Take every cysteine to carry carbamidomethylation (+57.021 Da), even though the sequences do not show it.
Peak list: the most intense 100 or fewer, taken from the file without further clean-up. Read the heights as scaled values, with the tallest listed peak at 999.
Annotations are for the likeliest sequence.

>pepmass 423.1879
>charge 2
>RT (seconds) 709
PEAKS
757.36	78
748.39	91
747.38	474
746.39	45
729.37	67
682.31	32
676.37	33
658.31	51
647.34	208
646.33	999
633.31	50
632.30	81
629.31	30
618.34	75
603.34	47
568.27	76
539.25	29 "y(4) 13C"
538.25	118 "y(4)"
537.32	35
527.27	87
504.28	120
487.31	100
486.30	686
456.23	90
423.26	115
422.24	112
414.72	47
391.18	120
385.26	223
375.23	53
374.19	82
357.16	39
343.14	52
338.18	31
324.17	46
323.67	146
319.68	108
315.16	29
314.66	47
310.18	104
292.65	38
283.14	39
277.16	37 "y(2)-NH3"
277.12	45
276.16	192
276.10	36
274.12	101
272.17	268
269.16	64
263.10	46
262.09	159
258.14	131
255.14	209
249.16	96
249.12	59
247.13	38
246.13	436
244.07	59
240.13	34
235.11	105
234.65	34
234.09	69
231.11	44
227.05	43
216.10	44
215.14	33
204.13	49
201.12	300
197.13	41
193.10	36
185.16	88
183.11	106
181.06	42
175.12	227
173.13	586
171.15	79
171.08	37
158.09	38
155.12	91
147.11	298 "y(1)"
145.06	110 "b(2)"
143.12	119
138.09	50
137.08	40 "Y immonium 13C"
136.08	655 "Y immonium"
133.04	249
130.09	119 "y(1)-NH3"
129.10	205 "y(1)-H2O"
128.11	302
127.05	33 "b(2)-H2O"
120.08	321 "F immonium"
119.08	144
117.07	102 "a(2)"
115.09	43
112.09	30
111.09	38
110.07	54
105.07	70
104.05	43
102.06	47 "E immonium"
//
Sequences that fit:
* SGYEDFK [0.80]
* other [0.20]

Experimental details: Sample from Arabidopsis thaliana. Experimental condition: material: anthers; time: flower stage 12-15; genotype: QQS overexpression (35S:QQS-Flag); extract: anti-FLAG immunoprecipitation. Digestion of the proteins employed trypsin. The measurements used LTQ as the mass spectrometer and HCD for fragmentation.